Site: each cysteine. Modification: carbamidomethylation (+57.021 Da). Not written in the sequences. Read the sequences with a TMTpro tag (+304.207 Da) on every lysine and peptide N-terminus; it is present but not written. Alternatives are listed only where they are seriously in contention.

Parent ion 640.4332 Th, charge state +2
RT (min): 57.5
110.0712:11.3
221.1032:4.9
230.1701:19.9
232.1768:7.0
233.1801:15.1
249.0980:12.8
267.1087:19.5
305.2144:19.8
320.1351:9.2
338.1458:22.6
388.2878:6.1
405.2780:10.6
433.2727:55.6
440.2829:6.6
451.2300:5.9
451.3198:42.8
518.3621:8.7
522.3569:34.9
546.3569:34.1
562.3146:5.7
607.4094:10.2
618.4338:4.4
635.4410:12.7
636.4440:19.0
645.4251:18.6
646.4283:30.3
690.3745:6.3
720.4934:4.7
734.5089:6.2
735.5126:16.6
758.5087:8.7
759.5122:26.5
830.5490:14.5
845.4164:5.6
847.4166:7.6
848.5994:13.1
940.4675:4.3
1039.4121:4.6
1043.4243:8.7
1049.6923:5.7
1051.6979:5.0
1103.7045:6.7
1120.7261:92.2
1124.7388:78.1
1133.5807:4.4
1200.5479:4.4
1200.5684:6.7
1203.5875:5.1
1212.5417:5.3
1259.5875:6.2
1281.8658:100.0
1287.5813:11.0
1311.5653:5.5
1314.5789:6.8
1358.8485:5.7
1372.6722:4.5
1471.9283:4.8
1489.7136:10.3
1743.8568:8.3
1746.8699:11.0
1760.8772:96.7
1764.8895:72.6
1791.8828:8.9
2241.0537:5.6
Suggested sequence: AGLVLAK, uncertain or AGVLLAK, outside chance
Observed mass: 1278.852 Da
Matched peaks, taking the likeliest candidate:
110.0712:11.3 "?"
221.1032:4.9 "?"
230.1701:19.9 "?"
232.1768:7.0 "?"
233.1801:15.1 "?"
249.0980:12.8 "?"
267.1087:19.5 "?"
305.2144:19.8 "whole tag"
320.1351:9.2 "?"
338.1458:22.6 "?"
388.2878:6.1 "?"
405.2780:10.6 "a2"
433.2727:55.6 "b2"
440.2829:6.6 "?"
451.2300:5.9 "?"
451.3198:42.8 "y1"
518.3621:8.7 "a3"
522.3569:34.9 "y2"
546.3569:34.1 "b3"
562.3146:5.7 "?"
607.4094:10.2 "?"
618.4338:4.4 "?"
635.4410:12.7 "y3"
636.4440:19.0 "?"
645.4251:18.6 "b4"
646.4283:30.3 "?"
690.3745:6.3 "?"
720.4934:4.7 "?"
734.5089:6.2 "y4"
735.5126:16.6 "?"
758.5087:8.7 "b5"
759.5122:26.5 "?"
830.5490:14.5 "?"
845.4164:5.6 "?"
847.4166:7.6 "?"
848.5994:13.1 "?"
940.4675:4.3 "?"
1039.4121:4.6 "?"
1043.4243:8.7 "?"
1049.6923:5.7 "?"
1051.6979:5.0 "?"
1103.7045:6.7 "?"
1120.7261:92.2 "?"
1124.7388:78.1 "?"
1133.5807:4.4 "?"
1200.5479:4.4 "?"
1200.5684:6.7 "?"
1203.5875:5.1 "?"
1212.5417:5.3 "?"
1259.5875:6.2 "?"
1281.8658:100.0 "?"
1287.5813:11.0 "?"
1311.5653:5.5 "?"
1314.5789:6.8 "?"
1358.8485:5.7 "?"
1372.6722:4.5 "?"
1471.9283:4.8 "?"
1489.7136:10.3 "?"
1743.8568:8.3 "?"
1746.8699:11.0 "?"
1760.8772:96.7 "?"
1764.8895:72.6 "?"
1791.8828:8.9 "?"
2241.0537:5.6 "?"

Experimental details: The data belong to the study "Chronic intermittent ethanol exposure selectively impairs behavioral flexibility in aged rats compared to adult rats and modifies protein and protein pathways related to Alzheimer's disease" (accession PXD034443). The sample was obtained from Rattus norvegicus. Experimental condition: material: hippocampus; time: aged (70 weeks old at start); tmt mix: ethanol gavage and water gavage rats; fraction: 16. Proteolysis: trypsin. Tandem mass spectra were obtained on Q Exactive HF.